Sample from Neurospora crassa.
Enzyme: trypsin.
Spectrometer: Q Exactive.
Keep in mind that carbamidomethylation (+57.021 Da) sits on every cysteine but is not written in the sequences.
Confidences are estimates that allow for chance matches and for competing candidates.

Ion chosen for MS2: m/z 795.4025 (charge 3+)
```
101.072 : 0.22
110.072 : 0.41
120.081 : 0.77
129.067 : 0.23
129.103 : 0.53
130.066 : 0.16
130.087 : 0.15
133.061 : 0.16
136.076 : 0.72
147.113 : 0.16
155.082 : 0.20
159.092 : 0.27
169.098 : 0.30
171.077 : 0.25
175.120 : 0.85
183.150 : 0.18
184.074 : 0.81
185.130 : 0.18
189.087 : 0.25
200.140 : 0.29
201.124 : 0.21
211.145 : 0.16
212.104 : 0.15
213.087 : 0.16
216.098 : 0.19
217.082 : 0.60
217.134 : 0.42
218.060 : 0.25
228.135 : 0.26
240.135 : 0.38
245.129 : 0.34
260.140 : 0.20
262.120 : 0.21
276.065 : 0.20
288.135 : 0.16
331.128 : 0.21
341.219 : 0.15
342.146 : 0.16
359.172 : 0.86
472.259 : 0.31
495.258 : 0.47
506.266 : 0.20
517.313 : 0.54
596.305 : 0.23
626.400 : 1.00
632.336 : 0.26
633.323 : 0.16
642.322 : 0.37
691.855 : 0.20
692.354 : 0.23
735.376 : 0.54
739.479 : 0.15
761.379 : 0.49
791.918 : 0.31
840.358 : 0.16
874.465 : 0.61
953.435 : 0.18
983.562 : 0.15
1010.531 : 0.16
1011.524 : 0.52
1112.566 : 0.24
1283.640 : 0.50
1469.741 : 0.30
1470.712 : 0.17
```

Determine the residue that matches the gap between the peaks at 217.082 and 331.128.
The difference is 114.046, which corresponds to asparagine (N), residue mass 114.043.

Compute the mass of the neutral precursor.
Applying (m/z − 1.00728) × 3 yields 2383.186 Da.

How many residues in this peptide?
The peptide is 21 residues long.

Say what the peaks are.
y1 +R	175.12
y4 +QIT	517.31
y5 +D	632.34
y6 +E	761.38
y7 +L	874.47
y8 +H	1011.52
y8^2	506.27
y9 +T	1112.57
y11 +GN	1283.64
y11^2	642.32
y12^2 +V	691.86
y13 +S	1469.74
y13^2	735.38
y14^2 +L	791.92
b2 +TD	217.08
b3 +N	331.13
y11-H2O^2	633.32
a2	189.09
int NL-CO	200.14
int LS	201.12
int NP	212.10
int NT	216.10
int PF-CO	217.13
int NL	228.14
int PF	245.13
int FN	262.12
int NLL	341.22
int NPF	359.17
int PFNL	472.26
imm Q	101.07
imm H	110.07
imm F	120.08
y12^2+i	692.35

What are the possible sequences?
TDNPFNLLSVGNTHLEDQITR
Probability correct: 99%
Lower-ranked matches: nothing close

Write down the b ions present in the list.
b2 and b3.

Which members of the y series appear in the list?
y1, y4, y5, y6, y7, y8, y9, y11, y12, y13 and y14.